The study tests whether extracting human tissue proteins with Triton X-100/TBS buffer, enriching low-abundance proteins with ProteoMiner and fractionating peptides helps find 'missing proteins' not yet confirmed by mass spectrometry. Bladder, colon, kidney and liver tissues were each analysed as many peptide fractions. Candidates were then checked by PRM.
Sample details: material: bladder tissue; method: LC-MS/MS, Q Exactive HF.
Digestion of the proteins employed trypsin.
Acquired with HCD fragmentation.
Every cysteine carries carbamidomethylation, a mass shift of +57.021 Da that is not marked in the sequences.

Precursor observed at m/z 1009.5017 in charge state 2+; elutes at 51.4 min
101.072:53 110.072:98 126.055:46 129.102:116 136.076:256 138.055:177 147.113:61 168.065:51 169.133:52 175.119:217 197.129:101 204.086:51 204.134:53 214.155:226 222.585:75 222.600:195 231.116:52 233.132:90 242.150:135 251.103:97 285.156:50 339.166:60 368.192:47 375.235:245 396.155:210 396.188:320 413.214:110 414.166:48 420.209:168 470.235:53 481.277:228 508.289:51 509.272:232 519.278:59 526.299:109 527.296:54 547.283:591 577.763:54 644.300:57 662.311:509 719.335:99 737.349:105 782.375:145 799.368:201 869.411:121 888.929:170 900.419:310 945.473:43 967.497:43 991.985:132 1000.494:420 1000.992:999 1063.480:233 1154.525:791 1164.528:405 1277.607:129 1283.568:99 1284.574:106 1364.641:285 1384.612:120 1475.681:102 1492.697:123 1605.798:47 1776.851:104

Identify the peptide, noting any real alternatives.
#1 QIGGGIQSITYTHN[+0.9840]GDISR, probability 99%

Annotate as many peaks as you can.
1000.992 p-NH3 2+ | 547.283 y5 | 662.311 y6 | 1000.494 p-H2O 2+ | 1164.528 y10 | 396.188 b5-NH3 | 900.419 y8 | 1364.641 y12 | 136.076 Y immonium | 375.235 y3 | 1063.480 y9 | 509.272 b6-NH3 | 214.155 a2 | 175.119 y1 | 799.368 y7 | 888.929 y17 2+ | 242.150 b2 | 1277.607 y11 | 1492.697 y13 | 413.214 b5 | 526.299 b6 | 1776.851 y17 | 1475.681 y13-NH3 | 110.072 H immonium | 339.166 b4-NH3 | 644.300 y6-H2O | 101.072 a1 | 508.289 b6-H2O | 285.156 internal IGGG | 1605.798 y14 | 945.473 y18 2+

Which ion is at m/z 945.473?
m/z 945.473, ion y18 2+, the last 18 residues (IGGGIQSITYTHNGDISR), charge 2+.

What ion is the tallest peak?
That's p-NH3 2+ at m/z 1000.992, in other words the whole peptide after loss of ammonia.